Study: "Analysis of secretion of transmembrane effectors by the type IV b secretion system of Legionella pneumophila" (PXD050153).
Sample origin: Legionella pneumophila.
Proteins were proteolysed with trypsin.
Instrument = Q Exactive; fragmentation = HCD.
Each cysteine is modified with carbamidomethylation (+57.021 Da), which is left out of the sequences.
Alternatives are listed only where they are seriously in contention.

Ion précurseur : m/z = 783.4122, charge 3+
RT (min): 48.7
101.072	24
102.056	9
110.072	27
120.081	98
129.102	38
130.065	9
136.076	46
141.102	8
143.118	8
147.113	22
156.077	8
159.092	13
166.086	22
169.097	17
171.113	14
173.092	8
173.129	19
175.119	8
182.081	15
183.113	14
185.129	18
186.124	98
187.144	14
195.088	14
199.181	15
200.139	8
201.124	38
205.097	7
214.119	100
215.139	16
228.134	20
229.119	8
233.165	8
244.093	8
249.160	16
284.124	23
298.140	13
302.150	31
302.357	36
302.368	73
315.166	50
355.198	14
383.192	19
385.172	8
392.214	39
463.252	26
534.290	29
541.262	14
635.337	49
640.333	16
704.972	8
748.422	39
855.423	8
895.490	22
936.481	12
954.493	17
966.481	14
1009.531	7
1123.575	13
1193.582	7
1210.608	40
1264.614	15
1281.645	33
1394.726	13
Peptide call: NVTPADVSAVLASNNFLTAAGSTK (confidence 0.99)
Error: +5.5 ppm; Explained intensity: 68%; Bonds covered: 15 of 23; Cleavage: one end was not made by the enzyme
Ions assigned: 147.11 = y1 | 392.21 = y4 | 463.25 = y5 | 534.29 = y6 | 635.34 = y7 | 748.42 = y8 | 895.49 = y9 | 1009.53 = y10 | 1123.58 = y11 | 1210.61 = y12 | 1281.65 = y13 | 1394.73 = y14 | 214.12 = b2 | 315.17 = b3 | 855.42 = b9 | 954.49 = b10 | 129.10 = y1-H2O | 1193.58 = y12-NH3 | 1264.61 = y13-NH3 | 298.14 = b3-NH3 | 936.48 = b10-H2O | 186.12 = a2 | 141.10 = int PA-CO | 143.12 = int AV-CO | 169.10 = int PA | 171.11 = int AV | 173.09 = int TA | 173.13 = int VT-CO | 183.11 = int VT-H2O | 185.13 = int LA | 187.14 = int LT-CO | 201.12 = int VT | 215.14 = int LT | 284.12 = int PAD | 383.19 = int PADV | 385.17 = int TPAD | 541.26 = int PADVSA | 120.08 = immonium F